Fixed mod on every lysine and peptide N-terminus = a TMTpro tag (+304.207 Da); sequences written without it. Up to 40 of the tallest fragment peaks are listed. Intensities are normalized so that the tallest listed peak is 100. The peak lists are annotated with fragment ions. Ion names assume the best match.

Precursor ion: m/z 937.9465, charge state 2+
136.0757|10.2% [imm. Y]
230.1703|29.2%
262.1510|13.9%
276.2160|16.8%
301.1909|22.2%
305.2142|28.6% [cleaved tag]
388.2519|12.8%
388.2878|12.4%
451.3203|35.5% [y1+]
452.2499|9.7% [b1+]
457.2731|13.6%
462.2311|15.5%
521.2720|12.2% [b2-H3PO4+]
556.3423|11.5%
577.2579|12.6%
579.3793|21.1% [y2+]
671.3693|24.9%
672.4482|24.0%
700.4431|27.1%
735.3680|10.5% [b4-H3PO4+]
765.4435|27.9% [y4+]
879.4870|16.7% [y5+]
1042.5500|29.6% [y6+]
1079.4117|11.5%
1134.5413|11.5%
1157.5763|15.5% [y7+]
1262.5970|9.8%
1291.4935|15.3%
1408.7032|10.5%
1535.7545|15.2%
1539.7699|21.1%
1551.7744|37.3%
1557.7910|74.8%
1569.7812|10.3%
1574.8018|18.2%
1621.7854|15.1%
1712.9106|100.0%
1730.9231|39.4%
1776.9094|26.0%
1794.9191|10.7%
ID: M(ox)S(ph)VDYNGEQK
Confidence in the match: 0.99
Theoretical neutral mass: 1873.8778 Da
Precursor error: +0.3 ppm
Backbone bonds with an ion: 7 of 9
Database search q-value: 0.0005
From protein: Inactive phospholipase C-like protein 1 (PLCL1, Q15111)
Location: 568-577
Observed mass: 1873.878 Da

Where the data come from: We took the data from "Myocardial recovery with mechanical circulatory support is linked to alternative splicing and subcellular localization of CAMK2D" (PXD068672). The sample under study is from Homo sapiens. The study looks for molecular signatures of myocardial recovery after left ventricular assist device (LVAD) support in heart failure. Paired pre- and post-LVAD left ventricular samples from responders and non-responders, plus non-failing control hearts, were profiled by TMTpro quantitative proteomics and phosphoproteomics. Conditions of this sample: material: left ventricular myocardium. Protease: trypsin. The instrument used was Q Exactive HF-X. Peaks come from MaxQuant's processed lists, in which most multiply charged fragments are given as 1+.